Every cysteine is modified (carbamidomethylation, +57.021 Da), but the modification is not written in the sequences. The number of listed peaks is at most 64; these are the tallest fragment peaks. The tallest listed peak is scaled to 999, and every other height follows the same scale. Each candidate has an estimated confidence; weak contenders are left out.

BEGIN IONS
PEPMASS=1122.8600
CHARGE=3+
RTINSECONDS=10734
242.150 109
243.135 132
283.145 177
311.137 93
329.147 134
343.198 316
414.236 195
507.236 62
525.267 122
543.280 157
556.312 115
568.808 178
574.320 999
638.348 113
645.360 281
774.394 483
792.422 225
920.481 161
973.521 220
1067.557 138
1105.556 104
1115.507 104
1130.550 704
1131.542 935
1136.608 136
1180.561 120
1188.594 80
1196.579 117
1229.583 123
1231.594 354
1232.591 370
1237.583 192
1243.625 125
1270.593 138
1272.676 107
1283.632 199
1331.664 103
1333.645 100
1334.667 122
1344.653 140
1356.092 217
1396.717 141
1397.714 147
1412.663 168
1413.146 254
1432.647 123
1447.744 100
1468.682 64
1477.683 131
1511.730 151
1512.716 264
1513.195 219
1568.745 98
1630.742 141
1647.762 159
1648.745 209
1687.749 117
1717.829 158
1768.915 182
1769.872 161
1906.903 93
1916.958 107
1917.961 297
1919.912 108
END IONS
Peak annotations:
574.32	y_5
645.36	y_6 +A
792.42	y_7 +F
920.48	y_8 +Q
1067.56	y_9 +F
1196.58	y_10 +E
1283.63	y_11 +S
1396.72	y_12 +L
1511.73	y_13 +D
1356.09	y_24^2
1412.66	y_25^2 +L
1512.72	y_27^2 +AE
343.20	b_3 +TLQ
414.24	b_4 +A
543.28	b_5 +E
556.31	y_5-H2O
1468.68	y_26-NH3^2
525.27	b_5-H2O
638.35	b_6-H2O
311.14	int. QAE-H2O
329.15	int. QAE
1397.71	y_12 isotope
First choice: TLQAELGDYDPEEHGSIDLSEFQFAPTQTK (0.90)
Modified residues: none | Chemical formula: C148H220N36O54 | Calculated mass: 3365.5576 Da | Matched intensity: 36% | Cleavages seen: 13 of 29 | From protein: Band 4.1-like protein 2 (EPB41L2, O43491) | Organism: Homo sapiens | Measured neutral mass: 3365.558 Da | Stretches of unproven order: T1-Q3, G7-I17, P26-K30

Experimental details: The sample is from Homo sapiens. Acquired with HCD fragmentation.